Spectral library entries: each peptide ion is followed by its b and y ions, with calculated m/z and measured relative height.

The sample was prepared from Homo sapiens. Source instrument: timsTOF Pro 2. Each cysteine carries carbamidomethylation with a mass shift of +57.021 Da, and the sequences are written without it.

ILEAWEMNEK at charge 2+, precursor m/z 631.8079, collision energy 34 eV
356.218 (43) = b3; 390.198 (73) = y3; 427.255 (37) = b4
521.239 (47) = y4; 613.334 (53) = b5; 650.281 (55) = y5
836.361 (98) = y6; 907.398 (100) = y7; 1036.440 (78) = y8
1116.503 (34) = b9; 1149.525 (50) = y9

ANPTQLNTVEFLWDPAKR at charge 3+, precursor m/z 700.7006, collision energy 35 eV
471.304 (91) = y4; 581.306 (72) = y9²⁺; 586.331 (35) = y5
630.840 (76) = y10²⁺; 772.410 (46) = y6; 794.928 (71) = y13²⁺
858.957 (30) = y14²⁺; 909.481 (72) = y15²⁺; 958.007 (100) = y16²⁺
1161.605 (63) = y9

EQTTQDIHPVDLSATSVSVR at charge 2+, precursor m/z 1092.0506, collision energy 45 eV
588.262 (100) = b5; 703.289 (88) = b6; 719.405 (85) = y7
953.432 (90) = b8; 1149.553 (85) = b10; 1230.669 (10) = y12

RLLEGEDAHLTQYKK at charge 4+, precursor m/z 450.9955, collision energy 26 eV
383.277 (55) = b3; 459.264 (52) = y7²⁺; 494.782 (29) = y8²⁺
512.319 (51) = b4; 569.341 (56) = b5; 645.328 (100) = y11²⁺
667.377 (69) = y5; 780.461 (13) = y6

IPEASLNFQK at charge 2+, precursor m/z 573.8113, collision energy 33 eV
411.224 (76) = b4; 536.283 (85) = y4; 649.367 (68) = y5
725.383 (22) = b7; 736.399 (75) = y6; 807.436 (65) = y7
936.479 (100) = y8; 1000.510 (68) = b9; 1033.531 (51) = y9

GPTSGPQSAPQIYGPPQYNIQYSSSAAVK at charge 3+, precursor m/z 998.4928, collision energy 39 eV
388.255 (70) = y4; 497.235 (37) = b6; 562.320 (74) = y6
625.294 (50) = b7; 649.352 (59) = y7; 712.326 (11) = b8
783.363 (92) = b9; 812.415 (47) = y8; 826.918 (91) = y15²⁺
855.428 (59) = y16²⁺; 936.960 (84) = y17²⁺; 940.473 (38) = y9
1106.058 (63) = y20²⁺; 1121.559 (100) = b12; 1141.576 (55) = y21²⁺
1167.600 (45) = y11; 1284.622 (20) = b13; 1341.643 (40) = b14

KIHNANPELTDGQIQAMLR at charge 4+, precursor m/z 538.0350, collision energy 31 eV
288.203 (18) = y2; 339.688 (28) = b6²⁺; 388.214 (4) = b7²⁺
419.243 (17) = y3; 452.735 (50) = b8²⁺; 490.281 (20) = y4
493.288 (16) = b4; 509.277 (24) = b9²⁺; 559.801 (19) = b10²⁺
564.325 (21) = b5; 617.315 (21) = b11²⁺; 618.339 (100) = y5
645.826 (28) = b12²⁺; 678.368 (38) = b6; 709.855 (31) = b13²⁺
731.423 (19) = y6; 830.426 (21) = b15²⁺; 859.482 (15) = y7
904.464 (11) = b8; 916.503 (21) = y8; 1017.548 (13) = b9
1290.644 (10) = b12; 1418.702 (15) = b13